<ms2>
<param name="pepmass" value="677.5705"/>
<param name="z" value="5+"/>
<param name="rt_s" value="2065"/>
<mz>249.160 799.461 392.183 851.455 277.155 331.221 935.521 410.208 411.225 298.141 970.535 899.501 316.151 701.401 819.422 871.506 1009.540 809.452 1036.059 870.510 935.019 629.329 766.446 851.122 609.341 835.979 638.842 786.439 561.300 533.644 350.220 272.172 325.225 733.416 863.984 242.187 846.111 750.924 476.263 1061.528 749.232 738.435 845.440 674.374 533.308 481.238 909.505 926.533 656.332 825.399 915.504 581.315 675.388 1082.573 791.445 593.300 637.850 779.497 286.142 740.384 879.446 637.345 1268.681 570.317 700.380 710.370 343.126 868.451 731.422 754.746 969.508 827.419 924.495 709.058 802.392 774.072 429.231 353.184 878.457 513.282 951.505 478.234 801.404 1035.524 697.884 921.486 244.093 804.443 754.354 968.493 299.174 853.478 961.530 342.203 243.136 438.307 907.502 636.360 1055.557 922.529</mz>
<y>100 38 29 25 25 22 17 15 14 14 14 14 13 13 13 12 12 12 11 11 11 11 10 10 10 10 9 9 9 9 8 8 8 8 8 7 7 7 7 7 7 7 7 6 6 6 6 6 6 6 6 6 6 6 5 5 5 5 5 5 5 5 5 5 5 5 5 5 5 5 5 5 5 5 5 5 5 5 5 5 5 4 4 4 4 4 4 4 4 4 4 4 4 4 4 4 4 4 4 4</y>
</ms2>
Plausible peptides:
- YLDLSIKPPSAQMAAAEPVKIVIEPFEDRR, probability 0.99
PTMs: none
Formula: C153H247N39O45S
Cleavages seen: 15 of 29
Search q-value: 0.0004
Observed mass: 3382.816 Da
Stretches of unproven order: Y1-L2, L4-K7, P8-Q12, I21-V22, I23-E24, P25-D28
Matched peaks: 249.160: a2; 799.461: y13 2+; 392.183: b3; 851.455: y23 3+ iso1; 277.155: b2; 331.221: y2; 935.521: y16 2+ iso1; 410.208: y6 2+; 298.141: internal-AEP; 970.535: y17 2+; 899.501: y15 2+; 316.151: internal-DLS; 701.401: y11 2+; 819.422: y6; 1036.059: y18 2+; 935.019: y16 2+; 851.122: y23 3+; 533.644: y13 3+ iso1; 325.225: internal-PVK; 863.984: y14 2+; 242.187: internal-IK; 750.924: y12 2+; 1061.528: y8; 533.308: y13 3+; 637.850: y10 2+ iso1; 637.345: y10 2+; 802.392: y6-NH3; 353.184: internal-PPSA; 801.404: y6-H2O; 961.530: y17-H2O 2+; 342.203: internal-LDL; 243.136: internal-IE; 438.307: internal-PVKI

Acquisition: Sample species: Nitrospira moscoviensis. Sample conditions: strain: M-1; genome: NZ_CP011801.1; material: cells; medium: NOB mineral salts medium with nitrite; setting: membrane bioreactor, steady state; extract: membrane protein fraction (DDM solubilised). The digestion used trypsin. Note that the instrument was Q Exactive.